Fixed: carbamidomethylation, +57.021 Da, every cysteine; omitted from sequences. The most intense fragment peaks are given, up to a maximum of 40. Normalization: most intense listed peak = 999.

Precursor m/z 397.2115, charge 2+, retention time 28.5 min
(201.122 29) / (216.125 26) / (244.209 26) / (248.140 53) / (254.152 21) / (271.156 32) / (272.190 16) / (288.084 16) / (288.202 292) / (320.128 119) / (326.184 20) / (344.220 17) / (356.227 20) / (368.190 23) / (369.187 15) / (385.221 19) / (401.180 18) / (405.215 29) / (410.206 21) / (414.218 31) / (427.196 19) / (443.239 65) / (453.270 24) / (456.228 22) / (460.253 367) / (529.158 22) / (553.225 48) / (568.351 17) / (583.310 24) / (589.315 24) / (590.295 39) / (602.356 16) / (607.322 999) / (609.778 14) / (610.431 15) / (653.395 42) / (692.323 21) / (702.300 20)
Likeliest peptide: SVFGDIR (high, 85%)
Formula: C35H56N10O11
Monoisotopic mass: 792.4130 Da
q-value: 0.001
Protein: Predicted dehydrogenase (SAMN05444388_101777, A0A1M5HB20)
Position in protein: 193-199
Protein's organism: Flavobacterium johnsoniae
Measured neutral mass: 792.408 Da
Residues the ladder does not order: S1-V2, G4-D5, I6-R7
Labelled peaks: [(288.202, "y2"), (385.221, "y3-H2O"), (460.253, "y4"), (589.315, "y5-H2O"), (590.295, "y5-NH3"), (607.322, "y5")]

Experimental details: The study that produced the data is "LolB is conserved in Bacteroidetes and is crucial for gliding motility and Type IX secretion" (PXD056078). The specimen is from Flavobacterium johnsoniae. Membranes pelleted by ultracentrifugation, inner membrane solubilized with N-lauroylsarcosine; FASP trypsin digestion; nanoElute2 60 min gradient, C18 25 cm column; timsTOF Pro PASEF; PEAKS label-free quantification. Proteolysis: trypsin. These spectra were measured on timsTOF Pro.